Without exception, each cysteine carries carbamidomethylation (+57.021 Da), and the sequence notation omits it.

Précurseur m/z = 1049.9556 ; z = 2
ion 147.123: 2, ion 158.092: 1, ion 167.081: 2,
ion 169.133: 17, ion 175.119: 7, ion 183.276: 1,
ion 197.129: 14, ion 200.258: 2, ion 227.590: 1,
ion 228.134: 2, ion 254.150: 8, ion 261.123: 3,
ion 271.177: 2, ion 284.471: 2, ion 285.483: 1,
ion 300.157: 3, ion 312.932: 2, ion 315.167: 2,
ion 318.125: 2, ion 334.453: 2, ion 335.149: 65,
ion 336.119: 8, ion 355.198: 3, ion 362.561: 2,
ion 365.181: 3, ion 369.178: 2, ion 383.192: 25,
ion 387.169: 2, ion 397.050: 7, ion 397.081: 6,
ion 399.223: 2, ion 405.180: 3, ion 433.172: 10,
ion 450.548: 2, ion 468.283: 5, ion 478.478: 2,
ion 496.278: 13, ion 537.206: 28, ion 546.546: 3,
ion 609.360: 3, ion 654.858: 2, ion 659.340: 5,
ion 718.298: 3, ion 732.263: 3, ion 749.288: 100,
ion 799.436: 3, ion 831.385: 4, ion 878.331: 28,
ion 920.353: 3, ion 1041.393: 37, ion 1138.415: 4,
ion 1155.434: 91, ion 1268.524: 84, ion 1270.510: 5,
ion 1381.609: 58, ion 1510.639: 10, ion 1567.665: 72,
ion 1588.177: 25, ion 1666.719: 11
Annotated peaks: 175.119 (y1 +R), 335.149 (y2 +C), 537.206 (y4 +SD), 749.288 (y6 +PD), 878.331 (y7 +E), 1041.393 (y8 +Y), 1155.434 (y9 +N), 1268.524 (y10 +I), 1381.609 (y11 +I), 1510.639 (y12 +E), 1567.665 (y13 +G), 1666.719 (y14 +V), 336.119 (b3 +GDY), 433.172 (b4 +P), 718.298 (b7 +VGE), 831.385 (b8 +I), 158.092 (y1-17), 318.125 (y2-17), 732.263 (y6-17), 1138.415 (y9-17), 169.133 (internal PV-28), 197.129 (internal PV), 228.134 (internal IN), 254.150 (internal PVG), 261.123 (internal YP), 300.157 (internal GEI), 383.192 (internal PVGE), 399.223 (internal VGEI), 496.278 (internal PVGEI), 609.360 (internal PVGEII)
Leading candidate: GDYPVGEIINYEPDSDCR
Reliability: high, 99%
Modifications: only the fixed ones; Precursor error: +0.8 ppm; Source protein: Methionine aminopeptidase 2 (G4VD99); Residues: 112-129; Organism: Schistosoma mansoni; Observed mass: 2097.897 Da; Stretches of unproven order: G1-Y3, P13-D14, S15-D16

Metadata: organism=Schistosoma mansoni. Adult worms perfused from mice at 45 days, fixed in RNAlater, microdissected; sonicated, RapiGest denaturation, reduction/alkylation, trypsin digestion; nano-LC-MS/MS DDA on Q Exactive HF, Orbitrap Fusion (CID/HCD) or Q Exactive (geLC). The sample: material: esophageal fragment; time: adult, 45 days after mouse infection. Peptides were generated by digestion with trypsin.